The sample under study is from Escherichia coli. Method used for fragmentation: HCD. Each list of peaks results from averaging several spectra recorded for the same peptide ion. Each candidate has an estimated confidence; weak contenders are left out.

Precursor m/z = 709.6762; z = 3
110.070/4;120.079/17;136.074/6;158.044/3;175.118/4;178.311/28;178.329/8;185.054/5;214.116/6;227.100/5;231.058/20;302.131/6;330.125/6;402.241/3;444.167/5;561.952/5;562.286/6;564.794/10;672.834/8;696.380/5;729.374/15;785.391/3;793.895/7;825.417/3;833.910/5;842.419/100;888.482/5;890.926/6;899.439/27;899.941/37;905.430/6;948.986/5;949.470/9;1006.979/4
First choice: N[+0.9840]DVNPEITDRFEFFIGGR
Est. probability: 98%
Formula: C95H139N25O31 | Theoretical neutral mass: 2126.0069 Da | Backbone bonds with an ion: 11 of 17 | Order taken from the database: N1-D2, T8-D9, R10-F11, I15-G17
Fragment assignments: 120.08 (imm. F), 175.12 (y(1)), 214.12 (internal-VN), 227.10 (internal-PE), 231.06 (b(2)), 302.13 (a(3)), 330.13 (b(3)), 402.24 (y(4)), 444.17 (b(4)), 564.79 (y(9)²⁺), 672.83 (y(11)²⁺), 696.38 (y(6)), 729.37 (y(12)²⁺), 793.90 (y(13)²⁺), 825.42 (y(7)), 833.91 (y(14)-NH3²⁺), 842.42 (y(14)²⁺), 890.93 (y(15)-NH3²⁺), 899.44 (y(15)²⁺), 899.94 (y(15)²⁺ isotope)